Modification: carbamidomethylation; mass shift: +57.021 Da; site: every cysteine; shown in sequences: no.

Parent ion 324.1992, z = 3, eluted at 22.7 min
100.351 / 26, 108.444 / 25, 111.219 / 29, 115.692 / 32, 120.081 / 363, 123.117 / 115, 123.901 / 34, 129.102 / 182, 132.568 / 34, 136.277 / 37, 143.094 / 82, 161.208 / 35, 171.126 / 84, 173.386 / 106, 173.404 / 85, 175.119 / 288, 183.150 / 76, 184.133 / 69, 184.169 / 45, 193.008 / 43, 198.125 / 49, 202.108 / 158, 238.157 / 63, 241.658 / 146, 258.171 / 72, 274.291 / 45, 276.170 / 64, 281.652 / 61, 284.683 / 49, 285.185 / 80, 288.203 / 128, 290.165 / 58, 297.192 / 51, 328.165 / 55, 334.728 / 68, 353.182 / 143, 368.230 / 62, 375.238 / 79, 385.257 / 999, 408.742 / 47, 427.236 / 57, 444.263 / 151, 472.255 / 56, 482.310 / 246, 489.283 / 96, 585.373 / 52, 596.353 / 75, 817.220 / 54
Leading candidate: FKVNPPLR
Estimated probability: 99%
Could also be: none
Modifications: none | Chemical formula: C46H75N13O10 | Mass error: -0.2 ppm | Share of listed intensity explained: 53% | Backbone bonds with an ion: 6 of 7 | Protein: Dihydroorotase (pyrC, A0A0D8FVS4) | Taxon: Ferrimicrobium acidiphilum | Observed mass: 969.576 Da | Order taken from the database: F1-K2
Interpreted peaks: 175.119 [y1], 288.203 [y2], 385.257 [y3], 482.310 [y4], 241.658 [y4++], 596.353 [y5], 276.170 [b2], 375.238 [b3], 489.283 [b4], 368.230 [y3-NH3], 290.165 [y5-NH3++], 472.255 [b4-NH3], 120.081 [imm(F)]

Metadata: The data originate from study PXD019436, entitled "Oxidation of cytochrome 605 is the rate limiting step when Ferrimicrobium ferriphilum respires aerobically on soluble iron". The sample analysed here came from Ferrimicrobium acidiphilum DSM 19497. Sample conditions: run type: fraction series; strain: DSM 19497; material: cells; fraction: basic reverse phase fraction 10. Peptides were generated by digestion with trypsin. Tandem mass spectra were obtained on Orbitrap Fusion by means of HCD fragmentation.